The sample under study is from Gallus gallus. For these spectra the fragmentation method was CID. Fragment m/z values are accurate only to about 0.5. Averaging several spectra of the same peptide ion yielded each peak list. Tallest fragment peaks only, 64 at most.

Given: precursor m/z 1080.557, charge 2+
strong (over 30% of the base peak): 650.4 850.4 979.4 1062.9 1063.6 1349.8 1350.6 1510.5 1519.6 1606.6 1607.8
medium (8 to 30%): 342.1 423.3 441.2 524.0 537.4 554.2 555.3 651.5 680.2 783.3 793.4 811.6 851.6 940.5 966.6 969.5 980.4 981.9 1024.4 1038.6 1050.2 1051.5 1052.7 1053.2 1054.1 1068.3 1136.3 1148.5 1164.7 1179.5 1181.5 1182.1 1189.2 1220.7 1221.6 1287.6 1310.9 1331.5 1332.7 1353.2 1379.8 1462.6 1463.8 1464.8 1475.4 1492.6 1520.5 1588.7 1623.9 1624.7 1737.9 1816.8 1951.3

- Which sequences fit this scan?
  LPDEVSGLEQLESIINFEK
Chance of being right: 99%

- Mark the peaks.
  423.3: y3; 537.4: y4; 650.4: y5; 850.4: y7; 979.4: y8; 1220.7: y10; 1349.8: y11; 1462.6: y12; 1519.6: y13; 1606.6: y14; 554.2: b5; 811.6: b8; 940.5: b9; 1068.3: b10; 1181.5: b11; 1510.5: b14; 1623.9: b15; 1737.9: b16; 1588.7: y14-H2O; 1816.8: y16-H2O; 966.6: y17-H2O++; 680.2: b7-H2O; 793.4: b8-H2O; 1051.5: b10-NH3; 1492.6: b14-H2O; 783.3: a8; 651.5: y5 M+1; 851.6: y7 M+1; 980.4: y8 M+1; 1520.5: y13 M+1

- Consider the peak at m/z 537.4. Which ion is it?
  m/z 537.4 is labelled y4, which refers to the last 4 residues (NFEK), charge 1+.